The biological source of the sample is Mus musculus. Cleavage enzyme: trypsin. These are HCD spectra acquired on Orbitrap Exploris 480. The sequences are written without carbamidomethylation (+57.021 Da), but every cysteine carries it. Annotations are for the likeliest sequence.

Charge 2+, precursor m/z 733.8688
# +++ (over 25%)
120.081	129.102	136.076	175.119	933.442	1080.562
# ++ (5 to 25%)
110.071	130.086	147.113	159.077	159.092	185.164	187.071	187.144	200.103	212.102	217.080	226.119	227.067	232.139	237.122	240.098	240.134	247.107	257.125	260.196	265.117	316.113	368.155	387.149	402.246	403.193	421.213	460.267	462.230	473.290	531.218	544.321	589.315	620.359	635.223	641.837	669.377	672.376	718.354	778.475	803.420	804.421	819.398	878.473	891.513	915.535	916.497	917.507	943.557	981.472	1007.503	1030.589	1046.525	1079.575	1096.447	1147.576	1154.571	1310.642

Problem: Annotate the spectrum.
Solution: 129.102 a2, 136.076 immonium Y, 933.442 y7, 175.119 y1, 1046.525 y8, 1147.576 y9, 819.398 y6, 718.354 y5, 589.315 y4, 1310.642 y10, 403.193 b4-18, 460.267 y3, 159.092 immonium W, 421.213 b4

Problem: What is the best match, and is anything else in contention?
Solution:
1. GVYTLNTEEWVR | 0.99
Further peaks fit a co-eluting peptide: EGAQYLMQAAGLGR (2+), giving 187.071 b2, 232.139 y2, 402.246 y4, 544.321 y6, 672.376 y7, 803.420 y8, 1079.575 y10